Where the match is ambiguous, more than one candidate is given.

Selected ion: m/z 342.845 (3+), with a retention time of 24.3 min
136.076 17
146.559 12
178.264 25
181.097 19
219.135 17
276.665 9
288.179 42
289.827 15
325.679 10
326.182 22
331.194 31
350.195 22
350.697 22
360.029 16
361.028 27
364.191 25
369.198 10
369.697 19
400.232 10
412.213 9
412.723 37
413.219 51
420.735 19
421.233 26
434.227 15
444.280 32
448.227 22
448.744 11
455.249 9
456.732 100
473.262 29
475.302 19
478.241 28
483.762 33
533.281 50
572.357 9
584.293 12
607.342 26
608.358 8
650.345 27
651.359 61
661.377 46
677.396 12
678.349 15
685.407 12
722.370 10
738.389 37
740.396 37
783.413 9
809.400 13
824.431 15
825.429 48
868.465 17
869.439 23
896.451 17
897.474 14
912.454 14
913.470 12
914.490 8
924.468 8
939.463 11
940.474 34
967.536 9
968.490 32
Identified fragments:
219.135,y2+ +SL
677.396,y6+
420.735,y7++ +Y
478.241,y8++ +D
533.281,z5+
661.377,z6+ +K
331.194,z6++
824.431,z7+ +Y
412.723,z7++
939.463,z8+ +D
651.359,c5+
326.182,c5++
738.389,c6+ +S
369.697,c6++
825.429,c7+ +S
413.219,c7++
912.454,c8+ +S
456.732,c8++
940.474,z8+H+
136.076,immonium Y
Candidates: {"ADYKRSSSL": "very strong"}
Chemical formula: C43H71N13O16
Matched intensity: 46%
Bond coverage: 8 of 8
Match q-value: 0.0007
Source protein: Dedicator of cytokinesis protein 8 (DOCK8, Q8NF50)

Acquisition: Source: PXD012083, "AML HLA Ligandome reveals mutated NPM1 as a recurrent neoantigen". Organism: Homo sapiens. The sample: clinical group: acute myeloid leukemia; extract: HLA-bound peptides (immunoprecipitation). These are peptides measured without any protease digest. Dissociation method: EThcD.